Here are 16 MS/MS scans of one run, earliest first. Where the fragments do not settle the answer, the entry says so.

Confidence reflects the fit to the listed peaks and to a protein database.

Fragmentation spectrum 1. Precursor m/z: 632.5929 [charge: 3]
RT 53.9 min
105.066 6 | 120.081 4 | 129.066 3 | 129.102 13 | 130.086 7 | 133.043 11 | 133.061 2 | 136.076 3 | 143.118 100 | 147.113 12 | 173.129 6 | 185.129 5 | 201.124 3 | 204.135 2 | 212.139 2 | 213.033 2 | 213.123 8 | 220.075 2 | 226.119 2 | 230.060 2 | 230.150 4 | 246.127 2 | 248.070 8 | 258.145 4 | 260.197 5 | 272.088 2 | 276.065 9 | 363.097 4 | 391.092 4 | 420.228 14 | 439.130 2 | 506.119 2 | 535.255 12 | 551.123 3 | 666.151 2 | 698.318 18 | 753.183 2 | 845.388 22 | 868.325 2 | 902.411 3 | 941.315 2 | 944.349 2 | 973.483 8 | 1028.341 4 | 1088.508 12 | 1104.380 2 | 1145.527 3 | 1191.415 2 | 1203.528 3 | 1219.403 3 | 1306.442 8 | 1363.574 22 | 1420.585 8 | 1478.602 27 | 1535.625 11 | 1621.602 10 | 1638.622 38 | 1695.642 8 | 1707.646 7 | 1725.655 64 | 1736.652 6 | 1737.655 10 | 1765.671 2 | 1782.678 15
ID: LSC[+57.0215]D[+57.0215]C[+57.0215]DDKFYDC[+57.0215]LK 0.30; or [+57.0215]-LSC[+57.0215]DC[+57.0215]DDKFYDC[+57.0215]LK 0.30; or LSC[+57.0215]DC[+57.0215]D[+57.0215]DKFYDC[+57.0215]LK 0.10
The peaks do not settle the modification site.
Measured neutral mass: 1894.757 Da
Assignments (best match): 120.081 -> imm(F), 129.102 -> y1-H2O, 130.086 -> y1-NH3, 133.043 -> imm(C(cam)), 136.076 -> imm(Y), 147.113 -> y1, 173.129 -> a2, 201.124 -> b2, 260.197 -> y2, 391.092 -> internal C[+57.0215]DD, 420.228 -> y3, 439.130 -> internal YDC[+57.0215], 535.255 -> y4, 698.318 -> y5, 845.388 -> y6, 973.483 -> y7, 1088.508 -> y8, 1203.528 -> y9, 1363.574 -> y10, 1535.625 -> y11, 1695.642 -> y12, 1782.678 -> y13

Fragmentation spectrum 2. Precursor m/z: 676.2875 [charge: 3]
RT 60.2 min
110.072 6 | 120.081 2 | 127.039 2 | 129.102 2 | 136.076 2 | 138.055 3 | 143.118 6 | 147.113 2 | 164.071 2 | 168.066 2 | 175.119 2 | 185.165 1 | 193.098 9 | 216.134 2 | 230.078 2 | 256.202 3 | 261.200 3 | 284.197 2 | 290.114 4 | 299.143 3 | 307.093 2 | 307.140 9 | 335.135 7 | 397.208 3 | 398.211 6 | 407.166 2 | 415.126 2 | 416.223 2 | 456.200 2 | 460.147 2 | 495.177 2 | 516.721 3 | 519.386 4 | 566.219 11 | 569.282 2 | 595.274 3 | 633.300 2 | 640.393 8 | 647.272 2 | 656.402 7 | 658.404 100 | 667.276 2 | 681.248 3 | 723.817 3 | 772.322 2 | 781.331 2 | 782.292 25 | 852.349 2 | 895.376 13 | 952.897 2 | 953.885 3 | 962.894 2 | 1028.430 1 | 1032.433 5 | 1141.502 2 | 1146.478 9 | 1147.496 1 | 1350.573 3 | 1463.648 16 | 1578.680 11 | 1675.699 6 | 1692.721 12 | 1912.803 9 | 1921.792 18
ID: [+57.0215]-NYNDLGFNHITDAC[+57.0215]C[+57.0215]R 0.70
Measured neutral mass: 2025.841 Da
Assignments: 110.072 -> imm(H), 120.081 -> imm(F), 136.076 -> imm(Y), 175.119 -> y1, 307.140 -> a2, 335.135 -> b2, 456.200 -> internal GFNH, 495.177 -> y3, 516.721 -> y8²⁺, 566.219 -> y4, 647.272 -> y10²⁺, 667.276 -> y11-NH3²⁺, 681.248 -> y5, 723.817 -> y12-NH3²⁺, 781.331 -> y13-NH3²⁺, 782.292 -> y6, 895.376 -> y7, 1032.433 -> y8, 1146.478 -> y9, 1350.573 -> y11, 1463.648 -> y12, 1578.680 -> y13, 1675.699 -> b14-NH3, 1692.721 -> b14

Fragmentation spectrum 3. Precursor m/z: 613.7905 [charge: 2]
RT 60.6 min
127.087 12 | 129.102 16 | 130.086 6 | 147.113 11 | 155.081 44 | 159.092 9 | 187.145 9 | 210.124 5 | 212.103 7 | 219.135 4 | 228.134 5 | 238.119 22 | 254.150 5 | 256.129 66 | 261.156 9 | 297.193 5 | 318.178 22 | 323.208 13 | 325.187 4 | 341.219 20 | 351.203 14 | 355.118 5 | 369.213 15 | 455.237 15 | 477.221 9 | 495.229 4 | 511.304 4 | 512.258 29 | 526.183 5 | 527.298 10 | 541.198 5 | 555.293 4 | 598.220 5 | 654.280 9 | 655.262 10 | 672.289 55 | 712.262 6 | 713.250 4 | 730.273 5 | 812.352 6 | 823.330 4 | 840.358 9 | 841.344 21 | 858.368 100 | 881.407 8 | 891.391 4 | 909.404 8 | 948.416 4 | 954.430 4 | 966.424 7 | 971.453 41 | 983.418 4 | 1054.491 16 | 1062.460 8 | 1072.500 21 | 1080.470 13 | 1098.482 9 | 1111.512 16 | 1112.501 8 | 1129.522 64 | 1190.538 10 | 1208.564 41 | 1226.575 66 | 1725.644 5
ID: PGTLWC[+57.0215]GHGNK 0.99
Monoisotopic mass: 1225.5662 Da; Precursor error: +0.2 ppm; Matched intensity: 81%; Measured neutral mass: 1225.566 Da; Residues whose order the peaks leave open: none
Assignments: 127.087 -> a2, 129.102 -> y1-H2O, 130.086 -> y1-NH3, 147.113 -> y1, 155.081 -> b2, 159.092 -> imm(W), 228.134 -> a3, 238.119 -> b3-H2O, 256.129 -> b3, 261.156 -> y2, 318.178 -> y3, 341.219 -> a4, 351.203 -> b4-H2O, 355.118 -> internal C[+57.0215]GH, 369.213 -> b4, 455.237 -> y4, 495.229 -> y5-NH3, 512.258 -> y5, 527.298 -> a5, 541.198 -> internal WC[+57.0215]GH, 555.293 -> b5, 655.262 -> y6-NH3, 672.289 -> y6, 841.344 -> y7-NH3, 858.368 -> y7, 881.407 -> a8, 891.391 -> b8-H2O, 909.404 -> b8, 948.416 -> b9-H2O, 954.430 -> y8-NH3, 966.424 -> b9, 971.453 -> y8, 1054.491 -> y9-H2O, 1062.460 -> b10-H2O, 1072.500 -> y9, 1080.470 -> b10, 1111.512 -> y10-H2O, 1112.501 -> y10-NH3, 1129.522 -> y10, 1226.575 -> precursor

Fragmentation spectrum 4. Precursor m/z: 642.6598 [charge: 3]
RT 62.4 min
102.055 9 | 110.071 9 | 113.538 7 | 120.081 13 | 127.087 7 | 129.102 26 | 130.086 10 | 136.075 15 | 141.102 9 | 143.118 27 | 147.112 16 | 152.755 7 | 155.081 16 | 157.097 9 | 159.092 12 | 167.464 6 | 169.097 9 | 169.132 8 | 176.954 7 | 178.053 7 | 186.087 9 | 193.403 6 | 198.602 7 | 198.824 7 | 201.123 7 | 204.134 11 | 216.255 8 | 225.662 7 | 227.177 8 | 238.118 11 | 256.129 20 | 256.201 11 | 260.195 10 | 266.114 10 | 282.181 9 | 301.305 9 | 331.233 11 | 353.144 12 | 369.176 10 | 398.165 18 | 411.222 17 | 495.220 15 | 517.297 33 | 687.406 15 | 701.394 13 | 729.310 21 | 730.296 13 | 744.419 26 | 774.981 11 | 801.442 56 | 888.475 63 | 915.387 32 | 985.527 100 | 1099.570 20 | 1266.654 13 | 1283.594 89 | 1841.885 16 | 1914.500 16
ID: ETANPALEGGPSGGGIGELAK as its M+1 isotope 0.90
Monoisotopic mass: 1923.9538 Da; Matched intensity: 45%; Measured neutral mass: 1924.958 Da (M+1 peak); Residues whose order the peaks leave open: E1-E8, G15-I16, G17-E18, L19-A20
Assignments: 102.055 -> a1, 129.102 -> y1-H2O, 130.086 -> y1-NH3, 147.112 -> y1, 201.123 -> y2-NH3, 282.181 -> internal PAL, 331.233 -> y3, 398.165 -> b4-H2O, 411.222 -> internal PALE, 495.220 -> b5-H2O, 517.297 -> y5, 687.406 -> y7, 744.419 -> y8, 801.442 -> y9, 888.475 -> y10, 985.527 -> y11, 1099.570 -> y13

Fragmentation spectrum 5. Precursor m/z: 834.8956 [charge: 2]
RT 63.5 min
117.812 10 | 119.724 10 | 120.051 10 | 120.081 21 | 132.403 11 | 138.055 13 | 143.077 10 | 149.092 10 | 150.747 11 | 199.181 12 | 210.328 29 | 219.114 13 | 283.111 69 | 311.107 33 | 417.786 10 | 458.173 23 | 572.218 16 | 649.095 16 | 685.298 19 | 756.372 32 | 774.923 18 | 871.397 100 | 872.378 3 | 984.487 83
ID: M[+15.9949]YFNLIDTK[+57.0215]C[+57.0215]YK 0.70
Measured neutral mass: 1667.777 Da
Assignments: 120.081 -> imm(F), 283.111 -> a2, 311.107 -> b2, 458.173 -> b3, 572.218 -> b4, 685.298 -> b5, 756.372 -> y5, 871.397 -> y6, 984.487 -> y7

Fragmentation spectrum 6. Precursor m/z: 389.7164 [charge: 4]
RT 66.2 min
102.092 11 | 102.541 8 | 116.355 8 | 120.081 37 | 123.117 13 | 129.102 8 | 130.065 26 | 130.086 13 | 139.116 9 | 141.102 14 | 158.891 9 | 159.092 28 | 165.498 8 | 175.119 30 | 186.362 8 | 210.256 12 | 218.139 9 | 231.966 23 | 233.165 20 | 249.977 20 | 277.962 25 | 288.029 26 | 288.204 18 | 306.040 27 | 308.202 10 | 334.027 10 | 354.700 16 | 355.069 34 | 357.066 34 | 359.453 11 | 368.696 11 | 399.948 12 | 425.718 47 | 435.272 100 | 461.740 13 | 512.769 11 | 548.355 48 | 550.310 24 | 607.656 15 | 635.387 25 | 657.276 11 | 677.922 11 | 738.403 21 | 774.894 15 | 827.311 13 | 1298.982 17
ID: KH[+57.0215]NLWNASLFLR 0.30
Measured neutral mass: 1554.836 Da
Assignments: 120.081 -> imm(F), 159.092 -> imm(W), 175.119 -> y1, 218.139 -> y3²⁺, 288.204 -> y2, 368.696 -> b5²⁺, 425.718 -> b6²⁺, 435.272 -> y3, 548.355 -> y4, 550.310 -> b4, 635.387 -> y5

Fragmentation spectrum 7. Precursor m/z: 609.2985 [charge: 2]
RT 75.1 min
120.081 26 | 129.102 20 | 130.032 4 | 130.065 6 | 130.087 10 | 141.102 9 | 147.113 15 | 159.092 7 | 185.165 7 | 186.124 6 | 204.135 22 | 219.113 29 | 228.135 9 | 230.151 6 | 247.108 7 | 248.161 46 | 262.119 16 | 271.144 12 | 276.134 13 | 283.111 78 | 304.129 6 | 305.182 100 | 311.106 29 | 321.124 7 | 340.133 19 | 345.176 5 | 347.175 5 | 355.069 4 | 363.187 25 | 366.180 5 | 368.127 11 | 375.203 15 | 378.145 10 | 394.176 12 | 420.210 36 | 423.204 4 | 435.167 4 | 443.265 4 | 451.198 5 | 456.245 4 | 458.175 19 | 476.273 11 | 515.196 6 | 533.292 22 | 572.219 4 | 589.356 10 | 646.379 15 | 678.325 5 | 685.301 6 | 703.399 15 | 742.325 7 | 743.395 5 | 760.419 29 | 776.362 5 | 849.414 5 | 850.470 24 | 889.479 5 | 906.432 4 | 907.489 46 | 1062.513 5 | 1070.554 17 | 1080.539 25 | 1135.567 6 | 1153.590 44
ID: M[+15.9949]YFNLID[+57.0215]TK 0.60
Measured neutral mass: 1216.582 Da
Assignments: 120.081 -> imm(F), 129.102 -> y1-H2O, 130.087 -> y1-NH3, 147.113 -> y1, 228.135 -> internal NL, 230.151 -> y2-H2O, 247.108 -> b2-CH4SO, 248.161 -> y2, 262.119 -> internal FN, 283.111 -> a2, 311.106 -> b2, 375.203 -> internal FNL, 394.176 -> b3-CH4SO, 420.210 -> y3, 458.175 -> b3, 533.292 -> y4, 572.219 -> b4, 646.379 -> y5, 685.301 -> b5, 743.395 -> y6-NH3, 760.419 -> y6, 889.479 -> y7-H2O, 906.432 -> b7-CH4SO, 907.489 -> y7, 1070.554 -> y8

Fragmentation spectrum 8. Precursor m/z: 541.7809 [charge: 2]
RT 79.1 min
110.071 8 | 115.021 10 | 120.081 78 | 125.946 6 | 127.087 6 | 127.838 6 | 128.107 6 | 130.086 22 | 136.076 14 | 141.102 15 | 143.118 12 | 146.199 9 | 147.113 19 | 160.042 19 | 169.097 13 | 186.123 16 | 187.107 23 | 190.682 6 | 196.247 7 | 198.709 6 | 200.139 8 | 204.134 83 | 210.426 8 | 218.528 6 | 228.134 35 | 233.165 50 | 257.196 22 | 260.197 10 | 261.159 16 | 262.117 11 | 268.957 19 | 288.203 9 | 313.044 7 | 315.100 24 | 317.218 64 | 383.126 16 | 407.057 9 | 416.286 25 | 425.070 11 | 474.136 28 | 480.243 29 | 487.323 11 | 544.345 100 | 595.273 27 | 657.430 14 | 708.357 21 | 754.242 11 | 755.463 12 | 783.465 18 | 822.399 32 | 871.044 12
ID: LFNIDFEK[+57.0215] 0.65; or LFNIDFE[+57.0215]K 0.10
The peaks do not settle the modification site.
Measured neutral mass: 1081.547 Da
Assignments (best match): 120.081 -> imm(F), 186.123 -> y1-H2O, 187.107 -> y1-NH3, 204.134 -> y1, 233.165 -> a2, 261.159 -> b2, 480.243 -> y3, 595.273 -> y4, 708.357 -> y5, 822.399 -> y6

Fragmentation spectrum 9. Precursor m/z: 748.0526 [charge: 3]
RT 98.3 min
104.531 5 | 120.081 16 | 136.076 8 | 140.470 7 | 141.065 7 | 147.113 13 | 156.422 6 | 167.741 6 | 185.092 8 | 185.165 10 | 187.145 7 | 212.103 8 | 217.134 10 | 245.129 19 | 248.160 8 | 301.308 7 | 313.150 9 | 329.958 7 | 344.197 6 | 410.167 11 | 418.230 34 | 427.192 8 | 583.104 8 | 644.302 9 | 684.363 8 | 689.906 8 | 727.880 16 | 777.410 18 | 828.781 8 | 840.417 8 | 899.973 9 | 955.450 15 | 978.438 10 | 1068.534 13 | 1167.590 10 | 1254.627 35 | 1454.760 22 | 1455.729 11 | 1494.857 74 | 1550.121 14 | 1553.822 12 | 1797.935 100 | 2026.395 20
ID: AGTTNPFVSLSVIDLH[+57.0215]DPSSK 0.45; or AGTTNPFVSLSVIDLHD[+57.0215]PSSK 0.25
The peaks do not settle the modification site.
Measured neutral mass: 2241.136 Da
Assignments (best match): 120.081 -> imm(F), 147.113 -> y1, 185.092 -> internal PS, 212.103 -> b3-H2O, 217.134 -> internal PF-CO, 245.129 -> internal PF, 313.150 -> b4-H2O, 344.197 -> internal PFV, 418.230 -> y4, 427.192 -> b5-H2O, 684.363 -> y12²⁺, 727.880 -> y13²⁺, 777.410 -> y14²⁺, 840.417 -> y7, 955.450 -> y8, 1068.534 -> y9, 1167.590 -> y10, 1254.627 -> y11, 1454.760 -> y13, 1553.822 -> y14, 1797.935 -> y16

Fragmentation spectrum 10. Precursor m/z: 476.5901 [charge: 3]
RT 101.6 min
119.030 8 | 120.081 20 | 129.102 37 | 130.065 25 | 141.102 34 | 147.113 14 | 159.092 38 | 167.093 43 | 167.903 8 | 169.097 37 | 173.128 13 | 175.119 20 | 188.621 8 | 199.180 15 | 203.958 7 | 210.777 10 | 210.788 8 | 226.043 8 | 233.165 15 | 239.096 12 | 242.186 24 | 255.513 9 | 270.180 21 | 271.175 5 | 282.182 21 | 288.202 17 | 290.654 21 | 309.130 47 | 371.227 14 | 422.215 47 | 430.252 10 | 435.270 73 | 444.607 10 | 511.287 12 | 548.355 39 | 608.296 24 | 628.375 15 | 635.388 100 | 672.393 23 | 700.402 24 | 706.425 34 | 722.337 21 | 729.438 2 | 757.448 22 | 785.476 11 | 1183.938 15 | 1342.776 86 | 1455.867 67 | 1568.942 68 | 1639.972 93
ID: H[+57.0215]NLWNASLFLR 0.45; or [+57.0215]-HNLWNASLFLR 0.30
The peaks do not settle the modification site.
Measured neutral mass: 1426.748 Da
Assignments (best match): 120.081 -> imm(F), 159.092 -> imm(W), 167.093 -> a1, 175.119 -> y1, 271.175 -> y2-NH3, 288.202 -> y2, 309.130 -> b2, 422.215 -> b3, 435.270 -> y3, 548.355 -> y4, 608.296 -> b4, 635.388 -> y5, 706.425 -> y6, 722.337 -> b5

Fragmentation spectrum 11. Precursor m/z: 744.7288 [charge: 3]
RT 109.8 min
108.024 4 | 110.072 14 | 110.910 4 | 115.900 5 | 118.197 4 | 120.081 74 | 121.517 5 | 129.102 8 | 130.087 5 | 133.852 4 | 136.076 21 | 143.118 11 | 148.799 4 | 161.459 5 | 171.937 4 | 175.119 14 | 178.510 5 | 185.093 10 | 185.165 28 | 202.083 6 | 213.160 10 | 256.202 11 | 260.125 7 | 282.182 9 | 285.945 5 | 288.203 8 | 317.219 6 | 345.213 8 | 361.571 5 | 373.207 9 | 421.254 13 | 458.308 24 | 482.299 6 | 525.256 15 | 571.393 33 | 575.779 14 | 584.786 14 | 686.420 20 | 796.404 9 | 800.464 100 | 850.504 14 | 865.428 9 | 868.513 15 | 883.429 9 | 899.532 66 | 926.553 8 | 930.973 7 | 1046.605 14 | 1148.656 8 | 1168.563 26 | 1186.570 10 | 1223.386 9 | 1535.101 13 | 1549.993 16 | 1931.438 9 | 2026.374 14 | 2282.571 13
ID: LIH[+57.0215]PDYSTTTFVNDIAVLR 0.40; or [+57.0215]-LIHPDYSTTTFVNDIAVLR 0.30
The peaks do not settle the modification site.
Measured neutral mass: 2231.165 Da
Assignments (best match): 110.072 -> imm(H), 120.081 -> imm(F), 136.076 -> imm(Y), 175.119 -> y1, 185.165 -> internal VL-CO, 213.160 -> internal VL, 288.203 -> y2, 421.254 -> b3, 458.308 -> y4, 571.393 -> y5, 584.786 -> b10-H2O²⁺, 686.420 -> y6, 796.404 -> b6, 800.464 -> y7, 865.428 -> b7-H2O, 883.429 -> b7, 899.532 -> y8, 1046.605 -> y9, 1168.563 -> b10-H2O, 1186.570 -> b10

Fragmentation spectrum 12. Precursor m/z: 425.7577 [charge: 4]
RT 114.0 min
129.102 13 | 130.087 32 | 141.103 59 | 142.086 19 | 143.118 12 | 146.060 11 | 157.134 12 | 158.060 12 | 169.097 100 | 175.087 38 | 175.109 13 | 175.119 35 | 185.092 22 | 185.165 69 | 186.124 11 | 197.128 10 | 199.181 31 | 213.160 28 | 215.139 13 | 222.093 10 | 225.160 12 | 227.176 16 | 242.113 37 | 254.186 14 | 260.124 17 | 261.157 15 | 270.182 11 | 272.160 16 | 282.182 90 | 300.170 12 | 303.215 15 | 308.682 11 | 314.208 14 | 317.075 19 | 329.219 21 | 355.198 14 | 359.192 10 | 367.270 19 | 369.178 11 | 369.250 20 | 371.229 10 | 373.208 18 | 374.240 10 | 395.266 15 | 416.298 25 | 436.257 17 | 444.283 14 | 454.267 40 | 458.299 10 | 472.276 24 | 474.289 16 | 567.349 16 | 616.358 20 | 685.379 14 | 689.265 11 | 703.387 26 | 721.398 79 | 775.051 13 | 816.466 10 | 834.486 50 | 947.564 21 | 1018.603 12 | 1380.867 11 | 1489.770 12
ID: VLTTGLPALISW[+31.9898]IKR 0.90
Monoisotopic mass: 1699.0032 Da; Precursor error: -0.9 ppm; Matched intensity: 49%; Measured neutral mass: 1699.002 Da; Residues whose order the peaks leave open: V1-L2, T4-G5, L6-P7, S11-W12
Assignments: 175.119 -> y1, 185.165 -> a2, 213.160 -> b2, 242.113 -> internal TTG-H2O, 260.124 -> internal TTG, 272.160 -> internal TGL, 282.182 -> internal LPA, 303.215 -> y2, 314.208 -> b3, 373.208 -> internal LTTG, 395.266 -> internal LPAL, 416.298 -> y3, 444.283 -> a5, 454.267 -> b5-H2O, 472.276 -> b5, 474.289 -> y7²⁺, 567.349 -> b6-H2O, 616.358 -> y4-H2O, 703.387 -> y5-H2O, 721.398 -> y5, 816.466 -> y6-H2O, 834.486 -> y6, 947.564 -> y7, 1018.603 -> y8

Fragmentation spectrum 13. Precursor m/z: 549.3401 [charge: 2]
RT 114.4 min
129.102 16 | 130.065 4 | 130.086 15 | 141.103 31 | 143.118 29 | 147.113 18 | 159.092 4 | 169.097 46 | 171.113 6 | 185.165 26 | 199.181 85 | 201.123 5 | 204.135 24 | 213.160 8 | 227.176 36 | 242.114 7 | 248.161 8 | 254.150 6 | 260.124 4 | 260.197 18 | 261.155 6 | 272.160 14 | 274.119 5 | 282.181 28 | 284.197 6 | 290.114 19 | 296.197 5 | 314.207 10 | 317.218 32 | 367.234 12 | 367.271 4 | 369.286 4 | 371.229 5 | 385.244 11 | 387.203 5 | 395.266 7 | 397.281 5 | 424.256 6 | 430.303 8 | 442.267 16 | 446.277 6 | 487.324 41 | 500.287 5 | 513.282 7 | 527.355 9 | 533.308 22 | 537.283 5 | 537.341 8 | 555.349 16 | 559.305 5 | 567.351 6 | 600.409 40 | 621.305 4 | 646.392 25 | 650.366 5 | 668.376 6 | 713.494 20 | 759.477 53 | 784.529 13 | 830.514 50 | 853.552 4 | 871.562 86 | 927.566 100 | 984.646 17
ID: GLPALISWIK 0.99
Monoisotopic mass: 1096.6645 Da; Precursor error: +1.1 ppm; Matched intensity: 38%; Measured neutral mass: 1096.666 Da; Residues whose order the peaks leave open: G1-L2
Assignments: 129.102 -> y1-H2O, 130.086 -> y1-NH3, 143.118 -> a2, 147.113 -> y1, 159.092 -> imm(W), 171.113 -> b2, 260.197 -> y2, 282.181 -> internal LPA, 296.197 -> internal LIS-H2O, 314.207 -> internal LIS, 385.244 -> internal ALIS, 387.203 -> internal ISW, 395.266 -> internal LPAL, 446.277 -> y3, 500.287 -> internal LISW, 533.308 -> y4, 646.392 -> y5, 668.376 -> internal PALISW, 759.477 -> y6, 830.514 -> y7, 927.566 -> y8

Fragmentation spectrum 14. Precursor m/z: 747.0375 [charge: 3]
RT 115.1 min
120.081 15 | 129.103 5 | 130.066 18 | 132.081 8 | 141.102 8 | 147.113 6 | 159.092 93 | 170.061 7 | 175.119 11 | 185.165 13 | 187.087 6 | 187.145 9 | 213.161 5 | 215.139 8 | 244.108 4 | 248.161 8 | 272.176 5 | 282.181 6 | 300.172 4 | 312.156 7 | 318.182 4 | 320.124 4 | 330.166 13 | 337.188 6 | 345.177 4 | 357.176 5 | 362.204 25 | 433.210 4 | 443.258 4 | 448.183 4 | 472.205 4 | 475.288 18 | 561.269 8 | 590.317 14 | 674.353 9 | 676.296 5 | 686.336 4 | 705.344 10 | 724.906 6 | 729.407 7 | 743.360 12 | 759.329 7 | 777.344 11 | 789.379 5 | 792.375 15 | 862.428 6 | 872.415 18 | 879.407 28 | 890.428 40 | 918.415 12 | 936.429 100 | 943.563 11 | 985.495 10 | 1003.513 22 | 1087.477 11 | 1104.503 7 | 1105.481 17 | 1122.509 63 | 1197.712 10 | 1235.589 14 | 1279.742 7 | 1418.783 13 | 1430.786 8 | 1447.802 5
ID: ITDLGADGFIIWGSSDDINTK as its M+1 isotope 0.99
Monoisotopic mass: 2237.0852 Da; Matched intensity: 74%; Measured neutral mass: 2238.091 Da (M+1 peak); Residues whose order the peaks leave open: I1-T2, L4-D7
Assignments: 120.081 -> imm(F), 129.103 -> y1-H2O, 147.113 -> y1, 159.092 -> imm(W), 187.145 -> a2, 215.139 -> b2, 244.108 -> internal WG, 248.161 -> y2, 272.176 -> internal IW-CO, 300.172 -> internal IW, 312.156 -> b3-H2O, 318.182 -> internal GFI, 320.124 -> internal DGF, 330.166 -> b3, 345.177 -> y3-NH3, 357.176 -> internal DLGA, 362.204 -> y3, 433.210 -> internal DGFI, 475.288 -> y4, 590.317 -> y5, 686.336 -> b7, 705.344 -> y6, 743.360 -> b8, 792.375 -> y7, 862.428 -> a9, 872.415 -> b9-H2O, 879.407 -> y8, 890.428 -> b9, 918.415 -> y9-H2O, 936.429 -> y9, 985.495 -> b10-H2O, 1003.513 -> b10, 1104.503 -> y10-H2O, 1105.481 -> y10-NH3, 1122.509 -> y10, 1235.589 -> y11

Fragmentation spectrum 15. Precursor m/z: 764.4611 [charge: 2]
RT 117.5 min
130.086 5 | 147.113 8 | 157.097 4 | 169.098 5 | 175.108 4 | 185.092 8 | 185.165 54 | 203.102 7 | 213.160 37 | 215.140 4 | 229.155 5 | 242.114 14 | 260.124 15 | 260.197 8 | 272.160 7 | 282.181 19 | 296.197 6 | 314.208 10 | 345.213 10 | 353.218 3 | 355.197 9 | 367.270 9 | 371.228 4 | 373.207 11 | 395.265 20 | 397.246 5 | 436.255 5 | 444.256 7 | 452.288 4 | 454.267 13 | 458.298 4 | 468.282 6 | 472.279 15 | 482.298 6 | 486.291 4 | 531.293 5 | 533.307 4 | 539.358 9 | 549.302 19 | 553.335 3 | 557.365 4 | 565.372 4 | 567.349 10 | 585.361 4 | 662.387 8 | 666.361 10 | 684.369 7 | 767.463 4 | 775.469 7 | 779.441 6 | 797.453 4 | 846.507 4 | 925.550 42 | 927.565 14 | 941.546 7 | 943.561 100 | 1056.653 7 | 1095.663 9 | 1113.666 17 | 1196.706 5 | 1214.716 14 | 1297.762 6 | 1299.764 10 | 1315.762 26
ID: VLTTGLPALISW[+15.9949]IK 0.75
Measured neutral mass: 1526.908 Da
Assignments: 130.086 -> y1-NH3, 147.113 -> y1, 169.098 -> internal PA, 175.108 -> internal TT-CO, 185.092 -> internal TT-H2O, 185.165 -> a2, 203.102 -> internal TT, 213.160 -> b2, 215.140 -> internal LT, 242.114 -> internal TTG-H2O, 260.124 -> internal TTG, 260.197 -> y2, 272.160 -> internal TGL, 282.181 -> internal LPA, 296.197 -> b3-H2O, 314.208 -> b3, 373.207 -> internal LTTG, 395.265 -> internal LPAL, 397.246 -> b4-H2O, 454.267 -> b5-H2O, 472.279 -> b5, 482.298 -> internal PALIS, 531.293 -> y4-H2O, 549.302 -> y4, 557.365 -> a6, 567.349 -> b6-H2O, 585.361 -> b6, 662.387 -> y5, 684.369 -> internal PALISW[+15.9949], 775.469 -> y6, 846.507 -> y7, 925.550 -> y8-H2O, 943.561 -> y8, 1056.653 -> y9, 1095.663 -> y10-H2O, 1113.666 -> y10, 1196.706 -> y11-H2O, 1214.716 -> y11, 1297.762 -> y12-H2O, 1315.762 -> y12

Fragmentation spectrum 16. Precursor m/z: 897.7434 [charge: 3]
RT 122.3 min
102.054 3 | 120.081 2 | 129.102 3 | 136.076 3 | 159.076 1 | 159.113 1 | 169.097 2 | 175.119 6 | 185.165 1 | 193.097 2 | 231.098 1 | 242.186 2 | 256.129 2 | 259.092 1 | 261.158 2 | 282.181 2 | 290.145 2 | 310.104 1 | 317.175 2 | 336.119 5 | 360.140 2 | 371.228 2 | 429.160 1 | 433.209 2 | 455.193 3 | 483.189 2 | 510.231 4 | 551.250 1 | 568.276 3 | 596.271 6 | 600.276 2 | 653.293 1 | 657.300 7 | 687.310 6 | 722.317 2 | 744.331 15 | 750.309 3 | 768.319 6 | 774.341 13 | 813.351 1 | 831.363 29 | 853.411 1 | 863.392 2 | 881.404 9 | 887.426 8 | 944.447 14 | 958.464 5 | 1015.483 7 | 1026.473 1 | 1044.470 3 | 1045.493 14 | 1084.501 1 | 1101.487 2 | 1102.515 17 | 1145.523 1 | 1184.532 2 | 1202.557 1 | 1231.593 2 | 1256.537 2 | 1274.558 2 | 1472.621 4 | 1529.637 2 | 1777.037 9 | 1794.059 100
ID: not identified
Measured neutral mass: 2690.208 Da

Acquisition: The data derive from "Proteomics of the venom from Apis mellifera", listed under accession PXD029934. The biological material was derived from Apis mellifera. Sample conditions: material: crude venom. The digesting enzyme was trypsin. These spectra were measured on Q Exactive HF-X.